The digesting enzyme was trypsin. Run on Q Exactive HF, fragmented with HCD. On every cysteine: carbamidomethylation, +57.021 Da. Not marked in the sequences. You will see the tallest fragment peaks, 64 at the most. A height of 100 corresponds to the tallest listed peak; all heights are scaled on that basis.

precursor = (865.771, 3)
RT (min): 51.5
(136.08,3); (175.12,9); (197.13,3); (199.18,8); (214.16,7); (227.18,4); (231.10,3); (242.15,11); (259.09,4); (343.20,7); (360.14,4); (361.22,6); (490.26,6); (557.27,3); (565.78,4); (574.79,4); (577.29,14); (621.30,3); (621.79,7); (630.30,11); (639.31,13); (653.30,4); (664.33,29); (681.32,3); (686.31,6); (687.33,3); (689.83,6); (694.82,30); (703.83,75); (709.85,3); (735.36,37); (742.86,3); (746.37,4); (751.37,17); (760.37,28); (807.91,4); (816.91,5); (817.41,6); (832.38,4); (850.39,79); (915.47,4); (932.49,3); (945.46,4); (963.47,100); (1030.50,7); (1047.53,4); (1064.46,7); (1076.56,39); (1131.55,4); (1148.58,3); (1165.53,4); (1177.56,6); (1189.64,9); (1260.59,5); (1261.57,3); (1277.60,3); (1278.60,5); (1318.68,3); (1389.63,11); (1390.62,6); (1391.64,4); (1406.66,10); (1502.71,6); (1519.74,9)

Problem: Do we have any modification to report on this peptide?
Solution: Nope.

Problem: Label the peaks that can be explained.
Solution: y1 = 175.12, y3 = 361.22, y4 = 490.26, y5 = 577.29, y6 = 664.33, y7 = 735.36, y8 = 850.39, y9 = 963.47, y10 = 1076.56, y11 = 1189.64, y12 = 1318.68, b2 = 242.15, b3 = 343.20, b8 = 932.49, b9 = 1047.53, b10 = 1148.58, b10(2+) = 574.79, b11(2+) = 639.31, b12 = 1406.66, b12(2+) = 703.83, b13 = 1519.74, b13(2+) = 760.37, b14(2+) = 816.91, y8-H2O = 832.38, y9-H2O = 945.46, b8-NH3 = 915.47, b9-NH3 = 1030.50, b10-NH3 = 1131.55, b10-H2O(2+) = 565.78, b11-NH3 = 1260.59, b11-H2O(2+) = 630.30, b12-NH3 = 1389.63, b12-H2O(2+) = 694.82, b13-NH3 = 1502.71, b13-H2O(2+) = 751.37, b14-H2O(2+) = 807.91, a2 = 214.16, internal-LI-CO = 199.18, internal-LI = 227.18, internal-TE = 231.10, internal-EE = 259.09, internal-TEE = 360.14, b14(2+)+i = 817.41

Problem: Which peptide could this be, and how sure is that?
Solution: QLTPQHNLDTEELIIDASSESVR, almost certain, 99%

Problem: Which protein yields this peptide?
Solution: alpha-glucosidase (si, A0A8D3C296), residues 1790 to 1812 (other genes whose proteins hold it: 1).